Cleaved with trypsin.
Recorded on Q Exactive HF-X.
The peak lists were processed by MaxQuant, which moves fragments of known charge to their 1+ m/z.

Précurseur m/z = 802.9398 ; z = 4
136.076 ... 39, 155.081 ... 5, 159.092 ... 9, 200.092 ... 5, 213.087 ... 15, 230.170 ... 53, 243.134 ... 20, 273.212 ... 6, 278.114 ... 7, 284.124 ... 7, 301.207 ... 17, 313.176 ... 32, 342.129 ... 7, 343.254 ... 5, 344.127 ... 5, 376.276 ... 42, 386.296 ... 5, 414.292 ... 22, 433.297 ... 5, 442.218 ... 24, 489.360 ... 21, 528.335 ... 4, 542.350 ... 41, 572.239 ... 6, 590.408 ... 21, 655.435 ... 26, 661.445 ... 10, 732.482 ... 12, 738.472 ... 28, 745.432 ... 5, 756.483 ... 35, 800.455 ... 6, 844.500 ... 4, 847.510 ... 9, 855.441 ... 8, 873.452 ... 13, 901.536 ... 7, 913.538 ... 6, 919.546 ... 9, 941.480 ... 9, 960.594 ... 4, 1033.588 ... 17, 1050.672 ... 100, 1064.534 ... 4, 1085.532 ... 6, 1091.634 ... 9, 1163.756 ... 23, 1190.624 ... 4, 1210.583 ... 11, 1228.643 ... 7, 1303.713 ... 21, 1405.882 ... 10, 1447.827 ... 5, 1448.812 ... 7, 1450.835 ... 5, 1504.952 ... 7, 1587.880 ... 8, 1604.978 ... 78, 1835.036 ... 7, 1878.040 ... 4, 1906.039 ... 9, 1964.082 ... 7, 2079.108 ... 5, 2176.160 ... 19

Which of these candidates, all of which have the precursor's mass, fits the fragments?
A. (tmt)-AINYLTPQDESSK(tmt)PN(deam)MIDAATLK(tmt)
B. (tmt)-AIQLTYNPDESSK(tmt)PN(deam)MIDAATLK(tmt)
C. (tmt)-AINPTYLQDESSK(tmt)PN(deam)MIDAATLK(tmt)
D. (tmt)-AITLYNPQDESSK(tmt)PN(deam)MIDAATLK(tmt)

B fits best. b and y ions with a match: 16 for A, 21 for B, 16 for C and 15 for D.

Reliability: 95%
Fragment assignments: imm(Y) at 136.076; internal PD at 213.087; cleaved tag at 230.170; a1 at 273.212; internal YN at 278.114; b1 at 301.207; internal PDE at 342.129; internal PN(deam)M at 344.127; y1 at 376.276; a2 at 386.296; b2 at 414.292; y2 at 489.360; b3 at 542.350; internal PN(deam)MID at 572.239; y3 at 590.408; b4 at 655.435; y4 at 661.445; y5 at 732.482; b5-H2O at 738.472; b5 at 756.483; y6 at 847.510; internal PDESSK(tmt) at 873.452; b6-H2O at 901.536; b6 at 919.546; y7 at 960.594; b7 at 1033.588; y8 at 1091.634; b9-NH3 at 1228.643; y10 at 1303.713; y13 at 1835.036; a13 at 1878.040; b13 at 1906.039; y14 at 1964.082; y15 at 2079.108; y16 at 2176.160